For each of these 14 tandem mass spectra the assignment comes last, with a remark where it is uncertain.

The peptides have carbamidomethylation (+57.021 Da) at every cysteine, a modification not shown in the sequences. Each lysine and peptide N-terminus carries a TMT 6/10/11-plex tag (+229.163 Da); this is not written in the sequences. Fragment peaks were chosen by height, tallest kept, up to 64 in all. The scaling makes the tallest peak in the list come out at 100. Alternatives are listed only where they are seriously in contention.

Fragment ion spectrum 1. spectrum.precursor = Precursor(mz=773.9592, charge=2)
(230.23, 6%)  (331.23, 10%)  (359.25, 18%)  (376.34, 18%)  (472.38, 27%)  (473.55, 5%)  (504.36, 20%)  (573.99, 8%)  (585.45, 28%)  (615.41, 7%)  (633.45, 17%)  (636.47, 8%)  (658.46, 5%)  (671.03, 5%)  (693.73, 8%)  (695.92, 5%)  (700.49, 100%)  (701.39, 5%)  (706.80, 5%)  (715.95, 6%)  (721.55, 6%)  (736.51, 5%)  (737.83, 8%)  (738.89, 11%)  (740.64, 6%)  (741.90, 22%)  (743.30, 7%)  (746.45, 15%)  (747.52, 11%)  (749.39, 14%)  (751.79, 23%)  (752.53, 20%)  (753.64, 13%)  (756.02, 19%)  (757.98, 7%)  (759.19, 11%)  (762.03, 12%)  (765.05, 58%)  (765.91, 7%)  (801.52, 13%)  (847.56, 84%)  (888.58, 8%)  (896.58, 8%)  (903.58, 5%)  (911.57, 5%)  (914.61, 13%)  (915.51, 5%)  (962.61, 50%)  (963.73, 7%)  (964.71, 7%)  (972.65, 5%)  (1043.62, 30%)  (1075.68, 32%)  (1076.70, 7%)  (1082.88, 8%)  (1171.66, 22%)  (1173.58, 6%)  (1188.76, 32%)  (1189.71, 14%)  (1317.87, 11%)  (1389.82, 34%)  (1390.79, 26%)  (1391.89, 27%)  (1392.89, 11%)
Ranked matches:
  ELIDTLEQK, almost certain
Explained intensity: 61%
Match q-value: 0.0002
Fragment ions:
331.23  a1
359.25  b1
376.34  y1
472.38  b2
473.55  b2 M+1
504.36  y2
585.45  b3
615.41  y3-H2O
633.45  y3
700.49  b4
701.39  b4 M+1
746.45  y4
765.05  precursor-H2O++
801.52  b5
847.56  y5
896.58  b6-H2O
914.61  b6
915.51  b6 M+1
962.61  y6
963.73  y6 M+1
1043.62  b7
1075.68  y7
1076.70  y7 M+1
1171.66  b8
1188.76  y8
1189.71  y8 M+1

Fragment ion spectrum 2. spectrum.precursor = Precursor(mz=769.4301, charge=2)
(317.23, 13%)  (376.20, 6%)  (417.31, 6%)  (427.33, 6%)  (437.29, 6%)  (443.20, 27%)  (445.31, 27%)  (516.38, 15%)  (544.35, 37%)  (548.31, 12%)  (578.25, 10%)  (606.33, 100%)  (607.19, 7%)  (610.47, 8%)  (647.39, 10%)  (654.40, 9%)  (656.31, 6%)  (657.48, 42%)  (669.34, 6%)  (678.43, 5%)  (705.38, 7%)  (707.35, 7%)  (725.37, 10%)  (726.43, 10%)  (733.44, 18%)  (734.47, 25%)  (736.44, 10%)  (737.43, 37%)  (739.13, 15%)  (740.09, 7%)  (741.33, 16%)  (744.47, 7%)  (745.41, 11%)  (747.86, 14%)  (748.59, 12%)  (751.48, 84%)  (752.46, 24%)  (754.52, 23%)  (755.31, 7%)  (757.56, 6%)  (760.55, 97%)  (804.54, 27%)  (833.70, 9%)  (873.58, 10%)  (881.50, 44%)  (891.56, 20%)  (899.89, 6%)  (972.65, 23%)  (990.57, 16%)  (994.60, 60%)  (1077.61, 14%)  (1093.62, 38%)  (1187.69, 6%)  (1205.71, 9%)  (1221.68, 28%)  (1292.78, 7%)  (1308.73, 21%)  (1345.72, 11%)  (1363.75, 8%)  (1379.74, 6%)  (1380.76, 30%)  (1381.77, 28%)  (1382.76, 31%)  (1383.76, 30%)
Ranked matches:
  SQVLFSVSQSAR, almost certain
Explained intensity: 50%
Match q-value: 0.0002
Fragment ions:
317.23  b1
417.31  a2
427.33  b2-H2O
443.20  y4-H2O
445.31  b2
516.38  a3
544.35  b3
548.31  y5
647.39  y6
657.48  b4
734.47  y7
760.55  precursor-H2O++
804.54  b5
873.58  b6-H2O
881.50  y8
891.56  b6
972.65  b7-H2O
990.57  b7
994.60  y9
1077.61  b8
1093.62  y10
1187.69  b9-H2O
1205.71  b9
1221.68  y11
1292.78  b10
1345.72  b11-H2O
1363.75  b11

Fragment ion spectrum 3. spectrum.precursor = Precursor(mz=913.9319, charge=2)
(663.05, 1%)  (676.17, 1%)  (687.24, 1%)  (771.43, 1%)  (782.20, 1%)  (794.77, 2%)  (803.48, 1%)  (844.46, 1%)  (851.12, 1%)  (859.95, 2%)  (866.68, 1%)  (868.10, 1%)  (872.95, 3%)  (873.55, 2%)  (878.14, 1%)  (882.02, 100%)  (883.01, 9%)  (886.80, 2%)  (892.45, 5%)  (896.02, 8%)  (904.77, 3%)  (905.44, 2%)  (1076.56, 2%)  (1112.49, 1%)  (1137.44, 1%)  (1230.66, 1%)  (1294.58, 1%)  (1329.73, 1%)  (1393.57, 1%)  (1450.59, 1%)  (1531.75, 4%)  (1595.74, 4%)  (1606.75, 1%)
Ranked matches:
  M[Oxidation]STGECLGNVVSDGR, highly likely
Explained intensity: 5%
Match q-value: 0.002
Fragment ions:
904.77  precursor-H2O++
1294.58  b10
1595.74  b13

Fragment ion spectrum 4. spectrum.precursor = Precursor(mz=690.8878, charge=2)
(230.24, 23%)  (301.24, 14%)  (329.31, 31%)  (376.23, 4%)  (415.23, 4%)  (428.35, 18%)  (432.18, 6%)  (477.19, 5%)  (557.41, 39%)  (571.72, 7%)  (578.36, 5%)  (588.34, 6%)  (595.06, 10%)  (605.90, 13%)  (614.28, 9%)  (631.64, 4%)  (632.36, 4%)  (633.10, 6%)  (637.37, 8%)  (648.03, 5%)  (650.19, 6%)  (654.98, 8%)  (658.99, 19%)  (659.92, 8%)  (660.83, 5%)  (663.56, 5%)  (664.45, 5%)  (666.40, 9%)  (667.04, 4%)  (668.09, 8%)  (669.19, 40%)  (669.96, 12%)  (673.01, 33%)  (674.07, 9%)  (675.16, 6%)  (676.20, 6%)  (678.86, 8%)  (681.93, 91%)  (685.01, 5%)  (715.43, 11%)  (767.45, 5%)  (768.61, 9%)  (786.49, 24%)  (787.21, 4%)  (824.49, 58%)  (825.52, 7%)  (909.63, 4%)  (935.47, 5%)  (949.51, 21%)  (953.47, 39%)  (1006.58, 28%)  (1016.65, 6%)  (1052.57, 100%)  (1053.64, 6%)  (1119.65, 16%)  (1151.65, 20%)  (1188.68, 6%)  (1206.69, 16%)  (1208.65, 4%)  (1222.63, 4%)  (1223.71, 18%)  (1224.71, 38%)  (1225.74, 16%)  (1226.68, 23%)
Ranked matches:
  VVEGTAYGLSR, almost certain
Explained intensity: 58%
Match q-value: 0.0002
Fragment ions:
301.24  a1
329.31  b1
415.23  y4-NH3
428.35  b2
432.18  y4
477.19  y9++
557.41  b3
578.36  y5-NH3
614.28  b4
666.40  y6
681.93  precursor-H2O++
715.43  b5
767.45  y7
786.49  b6
824.49  y8
825.52  y8 M+1
935.47  y9-H2O
949.51  b7
953.47  y9
1006.58  b8
1052.57  y10
1053.64  y10 M+1
1119.65  b9
1188.68  b10-H2O
1206.69  b10

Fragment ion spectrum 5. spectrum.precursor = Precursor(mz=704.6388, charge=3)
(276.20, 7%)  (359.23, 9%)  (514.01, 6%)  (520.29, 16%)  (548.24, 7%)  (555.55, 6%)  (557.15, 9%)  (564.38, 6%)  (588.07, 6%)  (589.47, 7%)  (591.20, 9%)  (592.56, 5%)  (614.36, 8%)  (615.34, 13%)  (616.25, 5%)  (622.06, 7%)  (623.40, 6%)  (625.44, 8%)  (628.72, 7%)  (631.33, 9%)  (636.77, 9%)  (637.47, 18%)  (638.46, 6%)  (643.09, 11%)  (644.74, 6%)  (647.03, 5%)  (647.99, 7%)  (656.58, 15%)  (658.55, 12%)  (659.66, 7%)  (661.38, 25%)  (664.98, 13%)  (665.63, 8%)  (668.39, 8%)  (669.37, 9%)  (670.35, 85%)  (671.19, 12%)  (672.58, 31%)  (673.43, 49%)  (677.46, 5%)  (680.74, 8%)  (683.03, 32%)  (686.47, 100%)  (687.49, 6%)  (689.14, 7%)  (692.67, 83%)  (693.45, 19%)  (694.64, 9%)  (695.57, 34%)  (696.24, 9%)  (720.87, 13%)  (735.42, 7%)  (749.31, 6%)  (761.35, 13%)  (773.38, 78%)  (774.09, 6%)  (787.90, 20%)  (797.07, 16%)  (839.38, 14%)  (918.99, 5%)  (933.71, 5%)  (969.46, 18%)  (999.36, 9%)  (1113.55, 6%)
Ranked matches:
  EPSETPDQCM[Oxidation]TADETR, almost certain
Explained intensity: 40%
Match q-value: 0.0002
Fragment ions:
276.20  y2
359.23  b1
520.29  y4
564.38  y9++
591.20  y5
622.06  y10++
637.47  b9++
661.38  y11-H2O++
670.35  y11++
672.58  b4
720.87  y12++
761.35  b11++
773.38  b5
787.90  b12-H2O++
797.07  b12++
839.38  y7
918.99  b14++
969.46  b15++
999.36  y8
1113.55  b8

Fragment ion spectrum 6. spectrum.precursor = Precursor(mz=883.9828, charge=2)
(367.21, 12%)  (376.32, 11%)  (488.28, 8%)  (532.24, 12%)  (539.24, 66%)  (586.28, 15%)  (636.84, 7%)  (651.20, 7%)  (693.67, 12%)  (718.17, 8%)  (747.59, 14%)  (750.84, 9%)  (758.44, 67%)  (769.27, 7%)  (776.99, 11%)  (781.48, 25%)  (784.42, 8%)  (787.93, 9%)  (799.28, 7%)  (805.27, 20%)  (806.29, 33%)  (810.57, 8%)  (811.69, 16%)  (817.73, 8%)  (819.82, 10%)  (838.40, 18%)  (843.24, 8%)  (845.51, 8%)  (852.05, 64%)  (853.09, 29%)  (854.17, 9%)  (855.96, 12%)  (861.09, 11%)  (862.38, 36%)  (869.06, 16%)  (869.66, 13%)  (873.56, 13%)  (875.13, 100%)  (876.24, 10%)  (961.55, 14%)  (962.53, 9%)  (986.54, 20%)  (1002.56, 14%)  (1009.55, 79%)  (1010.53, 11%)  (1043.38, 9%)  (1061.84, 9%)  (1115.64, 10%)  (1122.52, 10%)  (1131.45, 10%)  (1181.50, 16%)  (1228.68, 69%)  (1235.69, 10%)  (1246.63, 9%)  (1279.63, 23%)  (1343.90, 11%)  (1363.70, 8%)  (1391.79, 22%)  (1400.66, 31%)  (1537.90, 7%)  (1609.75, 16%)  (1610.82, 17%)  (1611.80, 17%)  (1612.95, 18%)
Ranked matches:
  HGDLELDILGAQTR, almost certain
Explained intensity: 44%
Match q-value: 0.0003
Fragment ions:
367.21  b1
532.24  y5
539.24  b3
758.44  y7
781.48  b5
873.56  y8
875.13  precursor-H2O++
986.54  y9
1009.55  b7
1010.53  b7 M+1
1115.64  y10
1122.52  b8
1228.68  y11
1235.69  b9
1363.70  b11
1400.66  y13

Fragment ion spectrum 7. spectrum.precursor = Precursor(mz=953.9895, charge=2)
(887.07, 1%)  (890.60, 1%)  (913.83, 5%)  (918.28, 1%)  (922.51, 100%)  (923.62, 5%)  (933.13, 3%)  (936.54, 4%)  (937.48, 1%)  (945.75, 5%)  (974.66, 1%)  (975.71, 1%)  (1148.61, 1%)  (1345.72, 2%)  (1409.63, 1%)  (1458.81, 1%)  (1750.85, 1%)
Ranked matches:
  GVINM[Oxidation]GSYNYLGFAR, about even
Fragment ions:
945.75  precursor-NH3++

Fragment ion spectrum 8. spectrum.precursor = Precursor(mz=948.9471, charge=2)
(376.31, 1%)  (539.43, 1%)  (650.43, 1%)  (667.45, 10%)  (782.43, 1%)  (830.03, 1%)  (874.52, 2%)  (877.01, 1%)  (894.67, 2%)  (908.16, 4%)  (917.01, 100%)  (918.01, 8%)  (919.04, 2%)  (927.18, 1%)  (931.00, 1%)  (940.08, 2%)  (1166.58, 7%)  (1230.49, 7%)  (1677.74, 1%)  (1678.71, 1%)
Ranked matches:
  GECM[Oxidation]STGFDQYK, highly likely
Explained intensity: 13%
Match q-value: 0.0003
Fragment ions:
376.31  y1
539.43  y2
650.43  y3-NH3
667.45  y3
1230.49  b9

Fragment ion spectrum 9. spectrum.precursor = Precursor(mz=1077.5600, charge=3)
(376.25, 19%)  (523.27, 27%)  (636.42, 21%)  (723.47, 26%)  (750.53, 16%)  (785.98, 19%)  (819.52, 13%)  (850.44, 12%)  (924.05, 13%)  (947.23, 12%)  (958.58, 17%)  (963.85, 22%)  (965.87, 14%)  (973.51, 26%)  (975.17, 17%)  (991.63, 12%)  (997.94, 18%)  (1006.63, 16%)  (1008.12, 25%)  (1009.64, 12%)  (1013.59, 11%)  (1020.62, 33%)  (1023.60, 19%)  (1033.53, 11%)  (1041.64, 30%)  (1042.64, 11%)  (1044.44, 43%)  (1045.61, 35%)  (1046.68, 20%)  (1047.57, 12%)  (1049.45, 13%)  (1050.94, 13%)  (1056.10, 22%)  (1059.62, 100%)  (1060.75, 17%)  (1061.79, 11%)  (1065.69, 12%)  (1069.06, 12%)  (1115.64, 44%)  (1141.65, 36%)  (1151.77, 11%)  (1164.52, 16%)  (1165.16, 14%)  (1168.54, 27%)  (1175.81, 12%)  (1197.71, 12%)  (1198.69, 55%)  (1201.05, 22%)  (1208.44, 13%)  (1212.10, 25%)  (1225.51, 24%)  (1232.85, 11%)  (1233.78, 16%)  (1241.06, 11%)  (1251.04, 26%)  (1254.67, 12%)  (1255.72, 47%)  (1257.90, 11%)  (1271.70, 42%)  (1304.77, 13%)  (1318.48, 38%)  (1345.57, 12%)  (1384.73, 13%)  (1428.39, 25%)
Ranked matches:
  EETAEALAAGVDIAEFSVGGM[Oxidation]DVSLFK, highly likely
Explained intensity: 33%
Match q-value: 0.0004
Fragment ions:
376.25  y1
523.27  y2
636.42  y3
723.47  y4
750.53  b13++
785.98  b14++
850.44  b15++
924.05  b16++
958.58  b17-H2O++
973.51  b7
1008.12  b18-H2O++
1044.44  b8
1115.64  b9
1141.65  y8
1198.69  y9
1271.70  b11
1384.73  y11

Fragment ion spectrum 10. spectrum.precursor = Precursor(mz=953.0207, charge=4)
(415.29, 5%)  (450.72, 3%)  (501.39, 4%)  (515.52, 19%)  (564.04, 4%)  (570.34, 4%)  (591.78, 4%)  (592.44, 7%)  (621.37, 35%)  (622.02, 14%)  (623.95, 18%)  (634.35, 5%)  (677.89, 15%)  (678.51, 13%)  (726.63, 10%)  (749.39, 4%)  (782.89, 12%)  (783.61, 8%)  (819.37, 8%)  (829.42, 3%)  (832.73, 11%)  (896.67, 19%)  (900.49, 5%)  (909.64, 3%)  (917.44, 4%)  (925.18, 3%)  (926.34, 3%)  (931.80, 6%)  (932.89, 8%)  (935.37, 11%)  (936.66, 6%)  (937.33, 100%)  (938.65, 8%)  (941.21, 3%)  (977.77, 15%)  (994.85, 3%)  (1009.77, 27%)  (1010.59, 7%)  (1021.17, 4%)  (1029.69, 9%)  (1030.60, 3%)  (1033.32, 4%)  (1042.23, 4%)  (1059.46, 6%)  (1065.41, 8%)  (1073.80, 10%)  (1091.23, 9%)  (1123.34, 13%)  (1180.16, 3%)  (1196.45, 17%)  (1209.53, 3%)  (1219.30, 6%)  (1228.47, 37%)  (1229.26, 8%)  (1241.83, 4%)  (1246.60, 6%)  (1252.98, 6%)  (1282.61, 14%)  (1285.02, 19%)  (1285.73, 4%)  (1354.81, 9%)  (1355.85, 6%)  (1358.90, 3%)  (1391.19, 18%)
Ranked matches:
  KLEAEPDLPLVQPVFITVDPERDDVAAM[Oxidation]AR, highly likely
Explained intensity: 52%
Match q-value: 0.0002
Fragment ions:
415.29  b3++
515.52  b5++
564.04  b6++
621.37  b7++
623.95  y11++
634.35  y6
677.89  b8++
726.63  b9++
749.39  y7
782.89  b10++
819.37  y22+++
832.73  b11++
896.67  b12++
900.49  b4
1009.77  y18++
1029.69  b5
1030.60  b5 M+1
1073.80  y19++
1123.34  y20++
1228.47  y22++
1241.83  b7
1246.60  y11
1282.61  b19++
1285.02  y23++
1354.81  b8
1355.85  b8 M+1
1391.19  y25++

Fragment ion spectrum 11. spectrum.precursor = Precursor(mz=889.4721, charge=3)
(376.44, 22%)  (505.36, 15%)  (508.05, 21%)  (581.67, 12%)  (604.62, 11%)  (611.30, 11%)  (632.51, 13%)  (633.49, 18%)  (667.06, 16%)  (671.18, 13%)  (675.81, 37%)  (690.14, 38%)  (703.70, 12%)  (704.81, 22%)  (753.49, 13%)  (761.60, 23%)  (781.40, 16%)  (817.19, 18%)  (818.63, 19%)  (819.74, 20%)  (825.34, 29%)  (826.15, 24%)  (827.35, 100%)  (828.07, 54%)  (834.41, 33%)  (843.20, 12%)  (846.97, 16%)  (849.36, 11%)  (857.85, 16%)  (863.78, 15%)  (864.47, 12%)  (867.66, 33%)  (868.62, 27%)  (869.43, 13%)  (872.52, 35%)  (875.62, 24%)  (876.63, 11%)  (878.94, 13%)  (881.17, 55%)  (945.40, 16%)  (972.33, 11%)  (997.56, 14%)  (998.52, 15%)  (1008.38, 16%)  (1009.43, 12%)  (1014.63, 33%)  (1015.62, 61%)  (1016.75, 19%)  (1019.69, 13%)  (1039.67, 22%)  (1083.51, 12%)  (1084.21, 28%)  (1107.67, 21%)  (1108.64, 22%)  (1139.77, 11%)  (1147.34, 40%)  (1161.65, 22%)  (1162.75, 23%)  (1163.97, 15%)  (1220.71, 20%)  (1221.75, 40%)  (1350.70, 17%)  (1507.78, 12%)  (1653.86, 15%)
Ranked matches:
  EALTDADDFGLQFPVDLDVK, highly likely
Explained intensity: 21%
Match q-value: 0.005
Fragment ions:
376.44  y1
508.05  y7++
703.70  y4
753.49  b12++
818.63  y5
827.35  b13++
875.62  b14++
945.40  b7
997.56  y7-NH3
1014.63  y7
1161.65  y8

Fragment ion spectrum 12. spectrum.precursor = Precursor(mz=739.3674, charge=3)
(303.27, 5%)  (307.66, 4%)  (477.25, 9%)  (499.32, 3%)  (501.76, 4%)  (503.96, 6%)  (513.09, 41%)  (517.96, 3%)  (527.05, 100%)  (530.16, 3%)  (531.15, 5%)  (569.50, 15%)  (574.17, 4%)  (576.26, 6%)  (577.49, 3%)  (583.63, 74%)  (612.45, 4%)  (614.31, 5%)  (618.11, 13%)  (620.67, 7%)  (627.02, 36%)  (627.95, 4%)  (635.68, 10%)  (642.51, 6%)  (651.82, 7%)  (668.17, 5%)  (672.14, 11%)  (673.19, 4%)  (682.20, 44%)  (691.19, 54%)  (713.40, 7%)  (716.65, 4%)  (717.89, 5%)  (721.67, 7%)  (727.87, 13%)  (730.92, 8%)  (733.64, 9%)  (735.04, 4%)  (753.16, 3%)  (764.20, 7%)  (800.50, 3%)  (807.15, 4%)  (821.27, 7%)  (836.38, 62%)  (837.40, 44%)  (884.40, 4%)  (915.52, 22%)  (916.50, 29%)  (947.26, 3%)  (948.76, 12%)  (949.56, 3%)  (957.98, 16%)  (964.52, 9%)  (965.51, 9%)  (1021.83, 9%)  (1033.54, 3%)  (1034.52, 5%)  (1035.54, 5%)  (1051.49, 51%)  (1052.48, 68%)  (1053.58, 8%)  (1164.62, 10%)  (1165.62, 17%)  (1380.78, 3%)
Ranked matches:
  QQQVSDHISQPYGSEQR, almost certain
Explained intensity: 60%
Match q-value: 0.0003
Fragment ions:
303.27  y2
527.05  b7++
576.26  y5
583.63  b8++
614.31  b3
618.11  b9-H2O++
627.02  b9++
691.19  b10++
713.40  b4
733.64  precursor-H2O+++
800.50  b5
836.38  y7
915.52  b6
948.76  b15-H2O++
964.52  y8
1021.83  b16++
1051.49  y9
1052.48  b7
1053.58  b7 M+1
1164.62  y10
1165.62  b8
1380.78  b10

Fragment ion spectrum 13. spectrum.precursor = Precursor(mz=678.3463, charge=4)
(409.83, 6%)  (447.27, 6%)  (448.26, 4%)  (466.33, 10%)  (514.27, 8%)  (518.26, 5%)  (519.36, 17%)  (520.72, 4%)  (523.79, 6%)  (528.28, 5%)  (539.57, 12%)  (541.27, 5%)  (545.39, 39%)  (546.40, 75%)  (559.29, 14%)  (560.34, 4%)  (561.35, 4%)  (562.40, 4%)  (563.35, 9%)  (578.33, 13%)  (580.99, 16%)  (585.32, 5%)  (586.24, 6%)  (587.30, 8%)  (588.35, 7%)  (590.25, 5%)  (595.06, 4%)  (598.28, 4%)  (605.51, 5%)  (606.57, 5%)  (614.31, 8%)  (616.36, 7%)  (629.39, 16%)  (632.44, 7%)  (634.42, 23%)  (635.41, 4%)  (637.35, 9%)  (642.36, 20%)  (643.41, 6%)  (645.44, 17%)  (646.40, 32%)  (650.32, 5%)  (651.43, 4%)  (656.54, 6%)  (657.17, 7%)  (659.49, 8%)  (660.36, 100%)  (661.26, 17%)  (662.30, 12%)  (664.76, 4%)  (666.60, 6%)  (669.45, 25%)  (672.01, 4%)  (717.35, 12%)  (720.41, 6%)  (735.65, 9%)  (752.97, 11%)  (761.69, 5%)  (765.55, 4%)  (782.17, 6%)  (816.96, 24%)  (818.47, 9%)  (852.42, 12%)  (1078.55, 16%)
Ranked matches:
  KGGSEENLCAQPYHEIYTR, almost certain
Explained intensity: 16%
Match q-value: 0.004
Fragment ions:
559.29  a1
580.99  b7++
587.30  b1
616.36  a2
637.35  b8++
717.35  b9++
752.97  b10++
816.96  b11++
818.47  y6
1078.55  y8

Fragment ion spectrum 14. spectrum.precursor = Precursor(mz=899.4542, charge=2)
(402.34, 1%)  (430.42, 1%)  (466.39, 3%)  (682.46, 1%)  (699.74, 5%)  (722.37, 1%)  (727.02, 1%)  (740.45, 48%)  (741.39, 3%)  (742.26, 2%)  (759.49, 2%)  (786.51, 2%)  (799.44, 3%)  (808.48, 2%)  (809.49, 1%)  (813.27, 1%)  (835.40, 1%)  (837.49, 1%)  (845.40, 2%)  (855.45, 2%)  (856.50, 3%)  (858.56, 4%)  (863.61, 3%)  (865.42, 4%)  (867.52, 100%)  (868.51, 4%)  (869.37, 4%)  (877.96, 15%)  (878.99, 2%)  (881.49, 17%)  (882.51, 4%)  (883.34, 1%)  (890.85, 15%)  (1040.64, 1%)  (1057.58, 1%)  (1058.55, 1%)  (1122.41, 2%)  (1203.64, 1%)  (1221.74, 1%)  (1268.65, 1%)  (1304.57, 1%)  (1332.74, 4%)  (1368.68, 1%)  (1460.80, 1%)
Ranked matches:
  TVM[Oxidation]VQEGNVEGAYR, highly likely
Explained intensity: 10%
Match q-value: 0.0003
Fragment ions:
466.39  y4
865.42  y8
890.85  precursor-H2O++
1332.74  b10

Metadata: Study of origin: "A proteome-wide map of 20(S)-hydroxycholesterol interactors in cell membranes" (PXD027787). The sample analysed here came from Mus musculus. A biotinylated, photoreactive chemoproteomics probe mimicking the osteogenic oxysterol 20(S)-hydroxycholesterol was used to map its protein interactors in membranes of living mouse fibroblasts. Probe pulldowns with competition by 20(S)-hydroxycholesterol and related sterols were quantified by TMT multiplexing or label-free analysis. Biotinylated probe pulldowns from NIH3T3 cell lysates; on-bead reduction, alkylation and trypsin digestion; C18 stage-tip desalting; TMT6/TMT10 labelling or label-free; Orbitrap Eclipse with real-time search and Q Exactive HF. Recorded for this sample: strain: NIH3T3; material: cell lysate; extract: biotinylated 20(S)-hydroxycholesterol probe pulldown; method: TMT6plex labelling, real-time search. The digesting enzyme was trypsin. How were the ions fragmented? By CID. The fragment scans are low resolution (about ±0.5 m/z).